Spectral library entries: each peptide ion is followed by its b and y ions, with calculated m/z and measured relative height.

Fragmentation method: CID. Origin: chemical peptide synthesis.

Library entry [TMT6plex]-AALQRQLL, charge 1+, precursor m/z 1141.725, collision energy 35
[769.488]=1.000 b5
[1010.631]=0.730 b7
[613.387]=0.490 b4
[897.547]=0.430 b6
[485.328]=0.400 b3
[372.244]=0.210 b2
[770.488]=0.190 y6
[841.525]=0.140 y7
[529.346]=0.090 y4
[657.404]=0.070 y5
[373.245]=0.010 y3

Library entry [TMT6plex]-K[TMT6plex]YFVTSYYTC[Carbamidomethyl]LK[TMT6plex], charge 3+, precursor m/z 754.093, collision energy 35
[592.858]=1.000 b6^2+
[674.389]=0.786 b7^2+
[649.390]=0.633 y3
[913.501]=0.592 y5
[806.445]=0.582 b9^2+
[376.276]=0.551 y1
[498.818]=0.521 b4^2+
[549.342]=0.500 b5^2+
[489.360]=0.439 y2
[449.284]=0.428 b3^2+
[943.002]=0.214 b11^2+
[897.560]=0.173 b3
[1076.565]=0.163 y6
[1163.597]=0.153 y7
[1264.645]=0.143 y8
[886.460]=0.133 b10^2+
[996.628]=0.102 b4
[375.749]=0.092 b2^2+
[1184.708]=0.082 b6
[587.428]=0.071 b1
[755.894]=0.071 y10^2+
[682.360]=0.061 y9^2+
[1097.676]=0.061 b5
[1347.771]=0.061 b7
[294.218]=0.051 b1^2+
[538.786]=0.051 y6^2+
[837.426]=0.051 y11^2+
[582.302]=0.031 y7^2+
[632.826]=0.031 y8^2+
[1363.713]=0.031 y9
[1510.835]=0.031 b8
[457.254]=0.010 y5^2+

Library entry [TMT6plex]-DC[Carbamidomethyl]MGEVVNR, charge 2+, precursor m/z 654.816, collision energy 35
[822.332]=1.000 b5
[921.401]=0.630 b6
[487.299]=0.560 y4
[964.434]=0.550 y8
[1020.469]=0.350 b7
[345.197]=0.330 b1
[1134.512]=0.290 b8
[636.268]=0.250 b3
[804.403]=0.170 y7
[505.228]=0.160 b2
[673.363]=0.160 y6
[693.290]=0.160 b4
[616.341]=0.060 y5
[388.230]=0.050 y3
[289.162]=0.040 y2

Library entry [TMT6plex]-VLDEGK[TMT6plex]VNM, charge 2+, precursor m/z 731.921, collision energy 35
[557.350]=1.000 b3
[906.492]=0.878 y6
[657.395]=0.459 b8^2+
[1134.603]=0.419 y8
[550.839]=0.392 b6^2+
[600.374]=0.378 b7^2+
[1021.519]=0.297 y7
[777.449]=0.284 y5
[329.239]=0.230 b1
[686.392]=0.216 b4
[442.323]=0.135 b2
[720.428]=0.027 y4
[567.805]=0.014 y8^2+
[743.414]=0.014 b5
[1100.672]=0.014 b6
[1199.740]=0.014 b7

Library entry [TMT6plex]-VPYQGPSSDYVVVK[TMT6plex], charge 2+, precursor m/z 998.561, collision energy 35
[1667.884]=1.000 y13
[834.446]=0.970 y13^2+
[1279.710]=0.590 y10
[836.544]=0.580 y5
[1160.578]=0.410 b9
[574.413]=0.340 y3
[329.239]=0.290 b1
[475.344]=0.290 y2
[1222.688]=0.290 y9
[717.413]=0.270 b4
[376.276]=0.260 y1
[951.571]=0.210 y6
[1521.779]=0.150 b12
[1422.710]=0.140 b11
[1620.847]=0.140 b13
[774.435]=0.130 b5
[589.355]=0.110 b3
[673.481]=0.110 y4
[704.388]=0.110 y11^2+
[958.520]=0.110 b7
[1038.603]=0.100 y7
[1323.642]=0.080 b10
[871.488]=0.060 b6
[785.919]=0.050 y12^2+
[1125.635]=0.050 y8
[1407.768]=0.050 y11
[426.291]=0.020 b2
[611.848]=0.020 y9^2+
[640.358]=0.020 y10^2+
[1045.552]=0.020 b8
[1570.831]=0.020 y12

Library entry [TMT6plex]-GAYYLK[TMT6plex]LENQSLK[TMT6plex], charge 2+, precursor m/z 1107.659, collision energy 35
[1154.697]=1.000 b6
[1060.620]=0.950 y7
[1396.824]=0.880 b8
[818.493]=0.830 y5
[1417.878]=0.690 y8
[684.355]=0.610 b4
[947.536]=0.550 y6
[1267.781]=0.520 b7
[797.440]=0.500 b5
[521.292]=0.410 b3
[376.276]=0.400 y1
[1530.962]=0.390 y9
[819.966]=0.350 b10^2+
[576.392]=0.340 y3
[1510.867]=0.330 b9
[1638.926]=0.330 b10
[847.516]=0.310 y10^2+
[1839.042]=0.290 b12
[964.567]=0.280 y12^2+
[863.482]=0.270 b11^2+
[929.048]=0.240 y11^2+
[1857.089]=0.240 y11
[489.360]=0.230 y2
[709.443]=0.200 y8^2+
[1694.025]=0.200 y10
[704.450]=0.190 y4
[1725.958]=0.180 b11
[698.916]=0.170 b8^2+
[920.024]=0.170 b12^2+
[358.229]=0.140 b2
[765.985]=0.140 y9^2+
[755.937]=0.100 b9^2+
[577.852]=0.070 b6^2+
[634.394]=0.040 b7^2+
[1928.126]=0.030 y12

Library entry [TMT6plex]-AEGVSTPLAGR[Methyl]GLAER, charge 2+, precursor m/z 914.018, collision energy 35
[826.962]=1.000 b15^2+
[699.397]=0.910 y14^2+
[1652.917]=0.370 b15
[586.340]=0.240 b4
[545.304]=0.230 y5
[774.419]=0.220 b6
[430.250]=0.150 b2
[1282.732]=0.150 b11
[487.271]=0.140 b3
[673.372]=0.140 b5
[1055.593]=0.120 b9
[527.312]=0.110 y10^2+
[1241.696]=0.110 y12
[871.472]=0.100 b7
[984.556]=0.100 b8
[1053.616]=0.100 y10
[670.380]=0.090 b12^2+
[762.441]=0.090 b14^2+
[763.918]=0.090 y15^2+
[488.283]=0.080 y4
[641.869]=0.070 b11^2+
[670.886]=0.070 y13^2+
[1397.786]=0.070 y14
[772.442]=0.060 y7
[956.564]=0.060 y9
[1112.615]=0.060 b10
[1154.664]=0.060 y11
[301.207]=0.050 b1
[1452.837]=0.050 b13
[577.836]=0.040 y11^2+
[715.421]=0.040 y6
[843.480]=0.040 y8
[375.199]=0.030 y3
[621.352]=0.030 y12^2+
[304.162]=0.020 y2
[726.922]=0.020 b13^2+
[1340.765]=0.020 y13
[1523.874]=0.020 b14
[478.785]=0.010 y9^2+
[1526.828]=0.010 y15

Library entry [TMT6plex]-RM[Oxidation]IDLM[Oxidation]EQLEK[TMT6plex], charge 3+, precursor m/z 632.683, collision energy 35
[381.212]=1.000 b4^2+
[505.318]=0.800 y2
[376.276]=0.600 y1
[575.794]=0.600 b7^2+
[618.402]=0.600 y3
[696.365]=0.400 b9^2+
[746.461]=0.400 y4
[1135.623]=0.400 y7
[511.773]=0.200 y6^2+
[761.418]=0.200 b4